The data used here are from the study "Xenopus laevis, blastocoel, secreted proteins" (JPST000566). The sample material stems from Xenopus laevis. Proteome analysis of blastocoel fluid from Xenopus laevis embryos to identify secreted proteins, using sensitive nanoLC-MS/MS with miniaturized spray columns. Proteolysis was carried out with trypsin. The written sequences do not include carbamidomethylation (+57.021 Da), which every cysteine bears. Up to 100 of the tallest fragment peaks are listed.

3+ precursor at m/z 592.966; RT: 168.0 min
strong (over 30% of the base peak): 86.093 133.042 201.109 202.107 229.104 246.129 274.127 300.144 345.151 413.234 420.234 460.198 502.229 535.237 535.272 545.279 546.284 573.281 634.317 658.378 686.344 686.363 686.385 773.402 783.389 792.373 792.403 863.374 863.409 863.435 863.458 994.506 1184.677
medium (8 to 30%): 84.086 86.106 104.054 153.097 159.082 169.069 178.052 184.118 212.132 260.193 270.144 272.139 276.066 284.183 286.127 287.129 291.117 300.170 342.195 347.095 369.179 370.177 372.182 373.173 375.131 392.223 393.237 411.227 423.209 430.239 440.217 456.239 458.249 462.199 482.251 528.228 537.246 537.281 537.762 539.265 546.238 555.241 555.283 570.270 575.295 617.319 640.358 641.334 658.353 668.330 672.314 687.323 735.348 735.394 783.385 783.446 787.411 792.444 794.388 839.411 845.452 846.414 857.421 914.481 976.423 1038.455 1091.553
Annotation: {"260.193": "y2 +LK", "420.234": "y3 +C", "535.272": "y4 +D", "634.317": "y5 +V", "735.348": "y6 +T", "792.403": "y7 +G", "863.435": "y8 +A", "994.506": "y9 +M", "1091.553": "y10 +P", "546.284": "y10++", "274.127": "b2 +CL", "502.229": "b4 +LD", "573.281": "b5 +A", "686.363": "b6 +L", "783.389": "b7 +P", "914.481": "b8 +M", "202.107": "y3-NH3++", "617.319": "y5-NH3", "845.452": "y8-H2O", "846.414": "y8-NH3", "423.209": "y8-H2O++", "976.423": "y9-H2O", "537.246": "y10-H2O++", "537.762": "y10-NH3++", "687.323": "y13-NH3++", "555.241": "b5-H2O", "668.330": "b6-H2O", "133.042": "a1", "246.129": "a2", "545.279": "a5", "658.378": "a6", "300.144": "int. PMA", "342.195": "int. LPM", "373.173": "int. GTVD", "413.234": "int. ALPM", "86.093": "immonium L/I", "104.054": "immonium M"}
Candidate: CLLDALPMAGTVDCLK [0.99]
PTMs: only the fixed ones
Calculated mass: 1775.8620 Da
Cleavages seen: 12 of 15
Measured neutral mass: 1775.876 Da
Stretches of unproven order: C1-L2, L3-D4, L15-K16